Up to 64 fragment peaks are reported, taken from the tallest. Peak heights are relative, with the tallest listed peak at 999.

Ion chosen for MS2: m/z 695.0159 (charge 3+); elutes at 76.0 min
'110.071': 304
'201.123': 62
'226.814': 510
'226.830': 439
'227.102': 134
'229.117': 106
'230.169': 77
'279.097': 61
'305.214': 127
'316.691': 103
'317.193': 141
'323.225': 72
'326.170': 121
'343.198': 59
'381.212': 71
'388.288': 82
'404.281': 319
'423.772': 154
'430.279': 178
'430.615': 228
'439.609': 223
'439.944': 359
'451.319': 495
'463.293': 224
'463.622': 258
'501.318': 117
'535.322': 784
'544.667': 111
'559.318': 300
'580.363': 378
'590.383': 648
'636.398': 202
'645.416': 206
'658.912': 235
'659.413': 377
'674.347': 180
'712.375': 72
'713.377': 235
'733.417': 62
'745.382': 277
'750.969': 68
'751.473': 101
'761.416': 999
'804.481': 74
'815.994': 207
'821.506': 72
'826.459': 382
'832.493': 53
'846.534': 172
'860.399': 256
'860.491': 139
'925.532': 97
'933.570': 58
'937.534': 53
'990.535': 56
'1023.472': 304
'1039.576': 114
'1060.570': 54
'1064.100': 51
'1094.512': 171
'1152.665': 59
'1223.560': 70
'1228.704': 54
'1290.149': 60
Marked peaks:
cleaved tag 305.214
y3 317.193
int PEV 326.170
b1 404.281
b2 535.322
y5 559.318
y6 674.347
y7 745.382
b4 761.416
a5 832.493
y8 860.399
b5 860.491
y9 1023.472
b7 1060.570
y10 1094.512
y11 1223.560
Best hit: (tmtpro)-VMPEVEAYDADLEAAR
Certainty: 99%
Modified residues: a TMTpro tag on the N-terminus | Precursor error: -0.3 ppm | Backbone bonds with an ion: 11 of 15 | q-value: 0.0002 | Order taken from the database: P3-E4, L12-E13, A14-R16
Likely also present: (tmtpro)-STGYLVGGISPLGQK(tmtpro), charge 3, m/z 695.74; its peaks: y1 451.319, y3 636.398, b4 713.377, b5 826.459, y5 846.534, b6 925.532, y6 933.570, b8 1039.576

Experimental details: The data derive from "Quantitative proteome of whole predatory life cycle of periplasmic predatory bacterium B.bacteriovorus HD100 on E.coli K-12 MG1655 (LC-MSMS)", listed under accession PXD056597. Origin (species): Bdellovibrio bacteriovorus HD100. Sample details: strain: HD100 and K-12 MG1655; material: cell pellet; genotype: wild type; medium: Ca/HEPES buffer. Peptides were generated by digestion with trypsin. The instrument used was Orbitrap Fusion Lumos.